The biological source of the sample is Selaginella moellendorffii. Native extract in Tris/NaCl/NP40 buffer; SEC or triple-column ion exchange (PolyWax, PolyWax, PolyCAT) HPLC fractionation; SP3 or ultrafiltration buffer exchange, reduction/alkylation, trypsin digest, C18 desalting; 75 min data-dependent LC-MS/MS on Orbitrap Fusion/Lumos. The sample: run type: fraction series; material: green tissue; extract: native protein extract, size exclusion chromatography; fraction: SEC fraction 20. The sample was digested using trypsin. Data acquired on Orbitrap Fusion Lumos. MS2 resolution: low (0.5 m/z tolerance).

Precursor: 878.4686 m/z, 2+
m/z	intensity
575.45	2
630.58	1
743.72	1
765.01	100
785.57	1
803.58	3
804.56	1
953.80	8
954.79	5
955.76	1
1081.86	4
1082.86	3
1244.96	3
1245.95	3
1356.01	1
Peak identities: {"630.58": "y_6", "743.72": "y_7", "953.80": "y_9", "1081.86": "y_11", "1244.96": "y_12", "803.58": "b_8", "1356.01": "y_13-H2O", "785.57": "b_8-H2O", "804.56": "b_8 iso1", "954.79": "y_9 iso1", "1082.86": "y_11 iso1", "1245.95": "y_12 iso1"}
Proposed sequence: EVPGEYGAPILGAVLDR, probability 90%
Modified residues: none
Molecular formula: C79H126N20O25
Theoretical neutral mass: 1754.9203 Da
Explained intensity: 26%
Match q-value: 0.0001
Measured neutral mass: 1754.923 Da
Order not shown by the fragments: E1-E5, G7-A8, P9-I10, G12-R17